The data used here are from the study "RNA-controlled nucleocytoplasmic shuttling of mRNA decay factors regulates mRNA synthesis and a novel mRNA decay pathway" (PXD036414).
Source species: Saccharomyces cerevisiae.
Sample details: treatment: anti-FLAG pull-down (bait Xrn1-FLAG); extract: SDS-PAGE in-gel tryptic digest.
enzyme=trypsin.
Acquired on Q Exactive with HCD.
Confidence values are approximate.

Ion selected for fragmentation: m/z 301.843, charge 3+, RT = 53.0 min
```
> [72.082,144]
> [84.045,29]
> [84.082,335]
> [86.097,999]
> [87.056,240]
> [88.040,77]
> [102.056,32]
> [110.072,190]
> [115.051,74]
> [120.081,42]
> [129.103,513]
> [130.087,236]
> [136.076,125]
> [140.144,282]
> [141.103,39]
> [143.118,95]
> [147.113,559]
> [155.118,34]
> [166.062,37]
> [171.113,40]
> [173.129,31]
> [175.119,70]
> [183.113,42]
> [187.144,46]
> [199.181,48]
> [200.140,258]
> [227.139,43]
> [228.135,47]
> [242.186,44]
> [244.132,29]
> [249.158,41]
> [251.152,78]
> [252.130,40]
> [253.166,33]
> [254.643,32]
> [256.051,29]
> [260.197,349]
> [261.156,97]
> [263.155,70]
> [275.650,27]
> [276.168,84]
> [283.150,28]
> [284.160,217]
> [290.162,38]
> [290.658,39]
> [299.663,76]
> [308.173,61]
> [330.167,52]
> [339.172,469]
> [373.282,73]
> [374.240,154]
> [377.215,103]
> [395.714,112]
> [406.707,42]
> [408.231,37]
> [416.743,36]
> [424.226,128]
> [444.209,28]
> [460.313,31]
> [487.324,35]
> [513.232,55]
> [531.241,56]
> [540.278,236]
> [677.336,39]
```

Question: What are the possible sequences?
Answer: AKEDSLIK (high, 99%)

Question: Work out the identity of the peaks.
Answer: [(84.045, "imm(E-H2O)"), (84.082, "imm(K-NH3)"), (86.097, "imm(L/I)"), (88.040, "imm(D)"), (102.056, "imm(E)"), (129.103, "y1-H2O"), (130.087, "y1-NH3"), (147.113, "y1"), (183.113, "b2-NH3"), (187.144, "y3²⁺"), (200.140, "b2"), (242.186, "y2-H2O"), (260.197, "y2"), (373.282, "y3"), (408.231, "y7-NH3²⁺"), (416.743, "y7²⁺"), (444.209, "b4"), (460.313, "y4"), (513.232, "b5-H2O"), (531.241, "b5")]
Likely co-fragmented peptide: GGLHYTTR (3+, m/z 302.16): b2 115.051, y1 175.119, b3 228.135, y2 276.168, y3 377.215, y4 540.278, y5 677.336